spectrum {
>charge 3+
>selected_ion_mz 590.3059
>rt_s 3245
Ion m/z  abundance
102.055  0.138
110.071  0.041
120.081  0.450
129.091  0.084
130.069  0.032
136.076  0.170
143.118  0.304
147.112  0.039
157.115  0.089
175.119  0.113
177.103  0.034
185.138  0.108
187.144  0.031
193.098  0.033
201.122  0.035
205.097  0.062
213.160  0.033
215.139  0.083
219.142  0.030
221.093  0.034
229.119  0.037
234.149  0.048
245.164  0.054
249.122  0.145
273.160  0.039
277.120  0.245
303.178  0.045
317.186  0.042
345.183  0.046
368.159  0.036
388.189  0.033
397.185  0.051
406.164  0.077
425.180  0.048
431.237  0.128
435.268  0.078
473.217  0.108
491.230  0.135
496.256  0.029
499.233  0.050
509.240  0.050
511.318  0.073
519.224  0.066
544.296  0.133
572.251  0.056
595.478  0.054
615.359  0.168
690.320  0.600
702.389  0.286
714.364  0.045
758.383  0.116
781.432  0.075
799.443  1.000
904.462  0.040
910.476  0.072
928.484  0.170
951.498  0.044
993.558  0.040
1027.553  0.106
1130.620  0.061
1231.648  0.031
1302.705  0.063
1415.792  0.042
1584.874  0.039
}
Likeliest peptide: GIFGYGFVEPSAIQQR [high]
Mods: none
Elemental formula: C82H121N21O23
Calculated monoisotopic mass: 1767.8944 Da
Mass error: +0.8 ppm
Matched intensity: 52%
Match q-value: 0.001
Residues the ladder does not order: G1-Y5, G6-F7, A12-I13
Peaks accounted for:
y7	799.44
imm(F)	120.08
a2	143.12
y6	702.39
imm(Y)	136.08
y8	928.48
y5	615.36
imm(E)	102.06
y3	431.24
y1	175.12
y9	1027.55
y7-H2O	781.43
y8-H2O	910.48
FG internal	205.10
FGYG internal	425.18
y2	303.18
VE internal	229.12
FGY internal	368.16
VE-CO internal	201.12
GY internal	221.09
FG-CO internal	177.10
GY-CO internal	193.10
y11	1231.65

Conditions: The sample was digested using trypsin.